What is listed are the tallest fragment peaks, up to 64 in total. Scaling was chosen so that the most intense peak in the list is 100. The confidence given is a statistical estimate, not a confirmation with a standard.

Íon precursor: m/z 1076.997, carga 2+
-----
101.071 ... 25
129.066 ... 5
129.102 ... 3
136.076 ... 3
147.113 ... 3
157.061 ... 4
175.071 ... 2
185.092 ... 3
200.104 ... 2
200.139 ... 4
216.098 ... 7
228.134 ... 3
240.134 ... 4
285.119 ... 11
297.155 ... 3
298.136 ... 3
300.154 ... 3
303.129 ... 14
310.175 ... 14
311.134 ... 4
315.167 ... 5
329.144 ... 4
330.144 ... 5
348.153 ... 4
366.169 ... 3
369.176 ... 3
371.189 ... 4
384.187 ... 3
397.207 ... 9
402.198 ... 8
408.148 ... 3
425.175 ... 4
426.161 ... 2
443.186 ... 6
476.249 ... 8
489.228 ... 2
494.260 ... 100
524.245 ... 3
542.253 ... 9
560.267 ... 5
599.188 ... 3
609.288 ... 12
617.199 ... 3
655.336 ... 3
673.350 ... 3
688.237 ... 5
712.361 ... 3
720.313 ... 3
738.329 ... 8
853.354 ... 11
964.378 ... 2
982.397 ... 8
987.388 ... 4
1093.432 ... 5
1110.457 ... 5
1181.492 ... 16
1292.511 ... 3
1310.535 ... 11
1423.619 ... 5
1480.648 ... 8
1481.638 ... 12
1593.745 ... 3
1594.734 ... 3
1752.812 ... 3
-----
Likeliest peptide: SSQVSALGLEAQEDEDPSYK
Confidence: very high
Mods: none | Chemical formula: C90H141N23O38 | Theoretical neutral mass: 2151.9808 Da | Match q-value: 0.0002
Explained peaks: y4 (494.260) | imm. Q (101.071) | y10 (1181.492) | b3 (303.129) | y2 (310.175) | y5 (609.288) | y11 (1310.535) | b3-H2O (285.119) | y7 (853.354) | y3 (397.207) | b6-H2O (542.253) | y6 (738.329) | b4 (402.198) | y4-H2O (476.249) | y8 (982.397) | y13 (1480.648) | SQ internal (216.098) | y12 (1423.619) | b6 (560.267) | PSY-H2O internal (330.144) | y9 (1110.457) | SQV internal (315.167) | y9-NH3 (1093.432) | PSY internal (348.153) | EAQ-H2O internal (311.134) | b2-H2O (157.061) | QV-CO internal (200.139) | GLEA internal (371.189) | EAQ internal (329.144) | GLE internal (300.154) | y1 (147.113) | SQV-H2O internal (297.155) | b4-H2O (384.187) | PS internal (185.092) | QV internal (228.134) | b7 (673.350) | y1-H2O (129.102) | b7-H2O (655.336) | imm. Y (136.076) | y6-H2O (720.313) | b8-H2O (712.361) | y8-H2O (964.378) | b2 (175.071) | AQ internal (200.104) | b5 (489.228)

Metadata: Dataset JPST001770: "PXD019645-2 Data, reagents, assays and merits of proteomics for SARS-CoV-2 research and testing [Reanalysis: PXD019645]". Digestion of the proteins employed trypsin. The mass spectrometer used for acquisition was Orbitrap Fusion Lumos.